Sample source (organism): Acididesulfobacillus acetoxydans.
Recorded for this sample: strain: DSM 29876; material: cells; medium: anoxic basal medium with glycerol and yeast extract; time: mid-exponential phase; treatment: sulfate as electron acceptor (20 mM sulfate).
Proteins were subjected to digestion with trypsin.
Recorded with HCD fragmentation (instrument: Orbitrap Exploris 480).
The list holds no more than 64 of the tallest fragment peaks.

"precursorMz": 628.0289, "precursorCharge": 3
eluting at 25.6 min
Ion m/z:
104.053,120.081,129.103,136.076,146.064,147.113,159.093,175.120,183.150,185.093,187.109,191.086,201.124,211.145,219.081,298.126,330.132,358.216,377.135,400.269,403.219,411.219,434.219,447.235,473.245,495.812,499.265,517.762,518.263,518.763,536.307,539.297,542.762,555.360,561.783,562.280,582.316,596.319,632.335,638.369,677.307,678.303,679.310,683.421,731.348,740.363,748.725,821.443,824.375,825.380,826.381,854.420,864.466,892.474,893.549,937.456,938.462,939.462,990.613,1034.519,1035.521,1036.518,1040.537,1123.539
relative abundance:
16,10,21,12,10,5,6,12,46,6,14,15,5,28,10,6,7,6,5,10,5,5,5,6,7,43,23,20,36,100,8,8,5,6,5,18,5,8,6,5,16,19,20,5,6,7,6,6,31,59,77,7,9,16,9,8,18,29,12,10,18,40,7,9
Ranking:
1) NRLDPPQAPPLQGIPLR (prob. 90%)
Mods: none; Bonds covered: 8 of 16; Protein's organism: Acididesulfobacillus acetoxydans; Observed mass: 1881.065 Da; Order not fixed by the main ion series: N1-D4, P6-Q7, P10-L11, G13-L16
Interpreted peaks:
  175.120 y1
  411.219 b7²⁺
  495.812 y9²⁺
  499.265 b4
  555.360 y5
  596.319 b5
  683.421 y6
  892.474 b8
  893.549 y8
  990.613 y9
Another precursor seems to contribute: MSPLFDQMQR [z=2] - b2 219.081, y3 434.219, y4 562.280, y5 677.307, y6 824.375, y7 937.456, y8 1034.519